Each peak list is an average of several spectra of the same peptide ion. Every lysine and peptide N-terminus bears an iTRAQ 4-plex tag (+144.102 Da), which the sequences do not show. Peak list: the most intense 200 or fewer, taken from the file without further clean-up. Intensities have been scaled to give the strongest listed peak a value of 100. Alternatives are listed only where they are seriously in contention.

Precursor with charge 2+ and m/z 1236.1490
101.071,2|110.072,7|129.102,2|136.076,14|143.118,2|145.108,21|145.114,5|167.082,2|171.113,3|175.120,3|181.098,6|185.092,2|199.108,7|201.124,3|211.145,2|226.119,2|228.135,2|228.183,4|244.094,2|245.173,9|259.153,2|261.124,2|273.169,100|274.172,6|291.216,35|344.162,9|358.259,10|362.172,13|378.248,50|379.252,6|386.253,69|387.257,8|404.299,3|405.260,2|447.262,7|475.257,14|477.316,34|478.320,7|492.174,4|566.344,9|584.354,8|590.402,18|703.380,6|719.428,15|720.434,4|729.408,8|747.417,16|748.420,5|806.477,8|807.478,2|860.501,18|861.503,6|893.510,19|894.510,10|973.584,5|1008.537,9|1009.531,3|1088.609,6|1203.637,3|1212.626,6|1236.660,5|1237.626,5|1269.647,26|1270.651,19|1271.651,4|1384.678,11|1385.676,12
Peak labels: y1 at 291.216 | y2 at 378.248 | y3 at 477.316 | y4 at 590.402 | y6 at 806.477 | y7 at 893.510 | y8 at 1008.537 | y10 at 1212.626 | y11 at 1269.647 | b1 at 273.169 | b2 at 386.253 | b4 at 584.354 | b5 at 747.417 | b6 at 860.501 | b7 at 973.584 | b8 at 1088.609 | b4-H2O at 566.344 | b5-H2O at 729.408 | a1 at 245.173 | a2 at 358.259 | a5 at 719.428 | int(PT-CO) at 171.113 | int(PT-H2O) at 181.098 | int(PT) at 199.108 | int(IP) at 211.145 | int(PTY-H2O) at 344.162 | int(PTY) at 362.172 | int(IPTY) at 475.257 | imm Q at 101.071 | imm Y at 136.076 | tag ion at 145.108 | b1 13C at 274.172 | y2 13C at 379.252 | b2 13C at 387.257 | y3 13C at 478.320 | a5 13C at 720.434 | b5 13C at 748.420 | y6 13C at 807.478 | b6 13C at 861.503 | y7 13C at 894.510 | y8 13C at 1009.531 | y11 13C at 1270.651 | y11 13C2 at 1271.651
Proposed peptides:
#1 QIPTYILDNGGFDSSEIVSK: 0.99
Elemental formula: C105[13C]6H175N25[15N]2O36
Calculated mass: 2470.2835 Da
Share of listed intensity explained: 87%
Backbone bonds with an ion: 16 of 19
Order taken from the database: P3-T4, G11-F12, S15-E16

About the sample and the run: The sample analysed here came from Plasmodium falciparum. Ion dissociation was performed by HCD.